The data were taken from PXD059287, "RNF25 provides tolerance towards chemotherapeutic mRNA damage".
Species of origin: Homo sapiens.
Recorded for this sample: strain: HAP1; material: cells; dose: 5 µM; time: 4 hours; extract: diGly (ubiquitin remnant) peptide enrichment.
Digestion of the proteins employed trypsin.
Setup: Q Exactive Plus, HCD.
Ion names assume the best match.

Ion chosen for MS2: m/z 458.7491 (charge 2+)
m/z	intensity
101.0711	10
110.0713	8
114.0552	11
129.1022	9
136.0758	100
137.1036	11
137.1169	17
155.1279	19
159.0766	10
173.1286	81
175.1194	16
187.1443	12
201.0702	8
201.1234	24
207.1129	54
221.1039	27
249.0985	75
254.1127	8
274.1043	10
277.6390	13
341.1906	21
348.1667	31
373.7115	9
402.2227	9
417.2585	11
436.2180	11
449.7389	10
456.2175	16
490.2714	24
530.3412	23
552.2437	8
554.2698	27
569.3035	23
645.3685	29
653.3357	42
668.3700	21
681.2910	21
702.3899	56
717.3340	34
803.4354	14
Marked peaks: 702.3899 y5+, 645.3685 y4+, 530.3412 y3+, 175.1194 y1+, 803.4354 y6+, 114.0552 b1+, 417.2585 y2+, 449.7389 prec-H2O++, 402.2227 y6++, 254.1127 b3-H2O+
Assignment: (ac)-ATGDLK(gg)R
Assignment confidence: 0.99
Next best: none close
Molecular formula: C37H65N13O14
Precursor error: +6.8 ppm
Matched intensity: 19%
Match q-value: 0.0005
Protein match: Centrosomal protein of 44 kDa (CEP44, Q9C0F1)
Residues: 2-8
Measured neutral mass: 915.484 Da
Stretches of unproven order: none